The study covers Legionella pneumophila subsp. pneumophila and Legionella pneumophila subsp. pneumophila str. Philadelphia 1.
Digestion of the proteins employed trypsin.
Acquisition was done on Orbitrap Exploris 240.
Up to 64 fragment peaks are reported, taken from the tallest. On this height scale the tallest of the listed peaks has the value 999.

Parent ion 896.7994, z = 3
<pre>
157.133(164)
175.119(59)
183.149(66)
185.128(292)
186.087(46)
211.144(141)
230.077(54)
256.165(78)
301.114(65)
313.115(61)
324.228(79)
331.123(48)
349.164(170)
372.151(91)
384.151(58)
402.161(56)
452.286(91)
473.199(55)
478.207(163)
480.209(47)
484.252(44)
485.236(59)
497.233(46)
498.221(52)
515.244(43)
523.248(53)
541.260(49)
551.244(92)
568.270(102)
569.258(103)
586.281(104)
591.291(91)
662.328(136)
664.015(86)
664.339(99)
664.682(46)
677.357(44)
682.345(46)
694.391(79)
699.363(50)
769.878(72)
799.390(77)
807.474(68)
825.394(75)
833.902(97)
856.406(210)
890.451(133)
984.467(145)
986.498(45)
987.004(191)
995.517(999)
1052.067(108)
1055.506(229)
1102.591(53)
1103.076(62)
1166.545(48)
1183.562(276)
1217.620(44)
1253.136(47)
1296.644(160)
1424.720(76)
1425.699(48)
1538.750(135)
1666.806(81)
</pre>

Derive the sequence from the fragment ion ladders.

For precursor m/z 896.7994 and charge 3+: neutral mass 2687.376 Da.

From the C-terminus, the y series, with water plus one proton (19.018) as its origin:
y1 175.119: +156.101 = R
y? 349.164: +174.045 = a gap consistent with S + S
y? 478.207: +129.043 = E
y? 591.291: +113.084 = L/I
y? 662.328: +71.037 = A
y? 799.390: +137.062 = H
y? 856.406: +57.016 = G
y? 984.467: +128.061 = Q
y? 1055.506: +71.039 = A
y? 1183.562: +128.056 = Q
y? 1296.644: +113.082 = L/I
y? 1424.720: +128.076 = Q
y? 1538.750: +114.030 = N
y? 1666.806: +128.056 = Q
Remaining mass between the last y ion and MH+: 1021.58 = an unread stretch

b fragments, read from the N-terminus, starting with one proton (1.007):
b2 185.128: +184.121 = a gap consistent with A + L/I
b3 256.165: +71.037 = A
b5 485.236: +229.071 = a gap consistent with D + N
b6 586.281: +101.045 = T
b7 699.363: +113.082 = L/I

Between the cleavages of b 699.363 and y 1666.806, by the precursor mass: 323.22 = an unread stretch

From these steps alone: [gap 184.121]A[gap 229.071]TL[gap 323.22]QNQLQAQGHALE[gap 174.045]R. L is written for L/I.

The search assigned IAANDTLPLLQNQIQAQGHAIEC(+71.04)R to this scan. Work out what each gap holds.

IA weighs 184.121, for the gap of 184.121.
ND weighs 229.070, for the gap of 229.071.
PLL weighs 323.221, for the gap of 323.22.
C(+71.04) weighs 174.046, for the gap of 174.045.
Peptide mass: 2687.381 Da (calculated).

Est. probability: 90%
Fragment annotation: 995.517 -> y17²⁺, 185.128 -> b2, 1183.562 -> y10, 1055.506 -> y9, 856.406 -> y7, 987.004 -> y17-NH3²⁺, 349.164 -> y2, 157.133 -> a2, 478.207 -> y3, 1296.644 -> y11, 984.467 -> y8, 211.144 -> int(LP), 662.328 -> y5, 1538.750 -> y13, 890.451 -> y15²⁺, 1052.067 -> y18²⁺, 586.281 -> b6, 569.258 -> b6-NH3, 568.270 -> b6-H2O, 833.902 -> y14²⁺, 372.151 -> int(AAND), 591.291 -> y4, 452.286 -> int(PLLQ), 1666.806 -> y14, 324.228 -> int(LPL), 694.391 -> int(PLLQNQ), 256.165 -> b3, 799.390 -> y6, 1424.720 -> y12, 825.394 -> y14-NH3²⁺, 769.878 -> y13²⁺, 183.149 -> int(LP-CO), 301.114 -> int(AND), 313.115 -> int(NDT-H2O), 175.119 -> y1, 485.236 -> b5, 402.161 -> int(ANDT), 230.077 -> int(ND), 1102.591 -> y19²⁺, 699.363 -> b7, 331.123 -> int(NDT), 1166.545 -> y10-NH3, 186.087 -> int(AN), 682.345 -> b7-NH3, 484.252 -> int(LQNQ)